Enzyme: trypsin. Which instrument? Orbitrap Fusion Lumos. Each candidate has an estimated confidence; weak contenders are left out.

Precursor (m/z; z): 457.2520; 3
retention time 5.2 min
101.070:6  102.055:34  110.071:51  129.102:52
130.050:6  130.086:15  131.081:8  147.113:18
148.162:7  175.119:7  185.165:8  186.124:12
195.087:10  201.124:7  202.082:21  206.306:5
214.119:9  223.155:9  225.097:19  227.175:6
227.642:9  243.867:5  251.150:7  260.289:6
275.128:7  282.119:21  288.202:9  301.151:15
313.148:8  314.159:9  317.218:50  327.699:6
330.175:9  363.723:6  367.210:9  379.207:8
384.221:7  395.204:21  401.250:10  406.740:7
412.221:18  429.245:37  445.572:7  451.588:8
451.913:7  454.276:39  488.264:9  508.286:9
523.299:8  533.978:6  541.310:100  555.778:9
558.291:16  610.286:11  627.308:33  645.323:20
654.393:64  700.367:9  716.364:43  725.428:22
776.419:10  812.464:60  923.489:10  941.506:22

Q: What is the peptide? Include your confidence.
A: KSNVESALSHGLK [0.99]

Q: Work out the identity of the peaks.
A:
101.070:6 [unassigned]  102.055:34 [immonium E]  110.071:51 [immonium H]  129.102:52 [y(1)-H2O]
130.050:6 [unassigned]  130.086:15 [y(1)-NH3]  131.081:8 [unassigned]  147.113:18 [y(1)]
148.162:7 [unassigned]  175.119:7 [unassigned]  185.165:8 [unassigned]  186.124:12 [int. NV-CO]
195.087:10 [int. HG]  201.124:7 [int. LS]  202.082:21 [int. SN]  206.306:5 [unassigned]
214.119:9 [int. NV]  223.155:9 [unassigned]  225.097:19 [int. SH]  227.175:6 [unassigned]
227.642:9 [y(4)++]  243.867:5 [unassigned]  251.150:7 [unassigned]  260.289:6 [unassigned]
275.128:7 [unassigned]  282.119:21 [int. SHG]  288.202:9 [unassigned]  301.151:15 [int. SNV]
313.148:8 [b(3)-NH3]  314.159:9 [b(6)-H2O++]  317.218:50 [y(3)]  327.699:6 [y(6)++]
330.175:9 [b(3)]  363.723:6 [unassigned]  367.210:9 [unassigned]  379.207:8 [unassigned]
384.221:7 [unassigned]  395.204:21 [int. LSHG]  401.250:10 [a(4)]  406.740:7 [y(8)++]
412.221:18 [b(4)-NH3]  429.245:37 [b(4)]  445.572:7 [unassigned]  451.588:8 [unassigned]
451.913:7 [unassigned]  454.276:39 [y(4)]  488.264:9 [unassigned]  508.286:9 [unassigned]
523.299:8 [y(5)-H2O]  533.978:6 [unassigned]  541.310:100 [y(5)]  555.778:9 [b(11)++]
558.291:16 [b(5)]  610.286:11 [unassigned]  627.308:33 [b(6)-H2O]  645.323:20 [b(6)]
654.393:64 [y(6)]  700.367:9 [unassigned]  716.364:43 [b(7)]  725.428:22 [y(7)]
776.419:10 [unassigned]  812.464:60 [y(8)]  923.489:10 [y(9)-H2O]  941.506:22 [y(9)]

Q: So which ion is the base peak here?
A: For m/z 541.310, the assignment is y(5): the last 5 residues (SHGLK), charge 1+.

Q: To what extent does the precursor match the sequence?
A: Compared with the calculated m/z (457.2527), the error amounts to -1.4 ppm.

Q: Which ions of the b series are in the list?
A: b3, b4, b5, b6, b7 and b11.

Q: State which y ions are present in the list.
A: y1, y3, y4, y5, y6, y7, y8 and y9.